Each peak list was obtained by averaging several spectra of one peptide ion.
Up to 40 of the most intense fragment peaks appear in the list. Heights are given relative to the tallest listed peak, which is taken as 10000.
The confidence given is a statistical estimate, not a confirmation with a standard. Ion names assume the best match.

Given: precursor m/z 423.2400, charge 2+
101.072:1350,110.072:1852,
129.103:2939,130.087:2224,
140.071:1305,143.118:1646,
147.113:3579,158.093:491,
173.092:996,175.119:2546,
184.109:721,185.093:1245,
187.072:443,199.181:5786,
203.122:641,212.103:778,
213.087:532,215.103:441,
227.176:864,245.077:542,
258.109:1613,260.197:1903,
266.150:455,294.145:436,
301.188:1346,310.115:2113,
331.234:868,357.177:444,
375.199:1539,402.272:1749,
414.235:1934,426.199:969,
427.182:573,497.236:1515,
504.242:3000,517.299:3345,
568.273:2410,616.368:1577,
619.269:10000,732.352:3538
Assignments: a1 = 101.072, y1-H2O = 129.103, y1-NH3 = 130.087, y1 = 147.113, b2-H2O = 212.103, b2-NH3 = 213.087, internal DAA = 258.109, y2 = 260.197, a3 = 301.188, y3 = 331.234, internal VDAA = 357.177, y4 = 402.272, prec-H2O++ = 414.235, b4-H2O = 426.199, b4-NH3 = 427.182, b5-H2O = 497.236, y5 = 517.299, b6-H2O = 568.273, y6 = 616.368
First choice: QTVDAALK - secure
Mods: none | Order taken from the database: Q1-T2

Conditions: Organism(s): Escherichia coli. Fragment ions were generated by HCD.